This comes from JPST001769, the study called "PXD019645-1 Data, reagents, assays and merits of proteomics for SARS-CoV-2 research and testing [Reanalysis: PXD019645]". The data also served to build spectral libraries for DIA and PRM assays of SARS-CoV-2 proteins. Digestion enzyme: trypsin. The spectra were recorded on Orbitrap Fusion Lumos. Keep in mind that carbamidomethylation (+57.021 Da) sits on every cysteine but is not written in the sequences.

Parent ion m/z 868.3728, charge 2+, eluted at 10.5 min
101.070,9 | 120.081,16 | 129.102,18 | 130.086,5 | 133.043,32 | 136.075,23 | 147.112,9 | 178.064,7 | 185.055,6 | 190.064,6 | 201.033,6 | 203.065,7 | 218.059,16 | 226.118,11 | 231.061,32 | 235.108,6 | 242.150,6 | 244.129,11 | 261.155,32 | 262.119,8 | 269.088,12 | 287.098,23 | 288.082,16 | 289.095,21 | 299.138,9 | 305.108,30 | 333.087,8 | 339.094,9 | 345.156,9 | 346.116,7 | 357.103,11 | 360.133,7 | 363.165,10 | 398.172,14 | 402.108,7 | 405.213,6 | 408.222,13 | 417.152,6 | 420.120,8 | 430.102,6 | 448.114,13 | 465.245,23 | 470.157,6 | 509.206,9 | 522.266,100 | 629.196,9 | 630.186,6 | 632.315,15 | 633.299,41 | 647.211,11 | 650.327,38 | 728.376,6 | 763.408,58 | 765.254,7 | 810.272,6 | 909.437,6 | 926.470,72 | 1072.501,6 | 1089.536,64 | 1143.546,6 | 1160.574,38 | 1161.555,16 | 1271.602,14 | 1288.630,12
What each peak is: [(101.070, "immonium Q"), (120.081, "immonium F"), (129.102, "y1-18"), (130.086, "y1-17"), (133.043, "immonium C(cam)"), (136.075, "immonium Y"), (147.112, "y1"), (190.064, "int. GC-28"), (203.065, "a2"), (218.059, "int. GC"), (231.061, "b2"), (235.108, "int. AY"), (242.150, "int. LQ"), (244.129, "y2-17"), (261.155, "y2"), (262.119, "int. FN"), (288.082, "b3"), (289.095, "int. CQ"), (333.087, "int. DGC"), (346.116, "int. GCQ"), (360.133, "int. CQA"), (363.165, "int. QAY"), (398.172, "int. AYY"), (405.213, "int. YLQ"), (408.222, "y3"), (417.152, "int. GCQA"), (420.120, "a4"), (430.102, "b4-18"), (448.114, "b4"), (465.245, "y4"), (522.266, "y5"), (629.196, "b6-18"), (630.186, "b6-17"), (633.299, "y6-17"), (647.211, "b6"), (650.327, "y6"), (763.408, "y7"), (810.272, "b7"), (909.437, "y8-17"), (926.470, "y8"), (1072.501, "y9-17"), (1089.536, "y9"), (1143.546, "y10-17"), (1160.574, "y10"), (1271.602, "y11-17"), (1288.630, "y11")]
Likeliest peptide: DDGCQAYYLQGGFNK - 99%
PTMs: only the fixed ones; Mass error: +0.2 ppm; Bonds covered: 13 of 14; Measured neutral mass: 1734.731 Da; Stretches of unproven order: none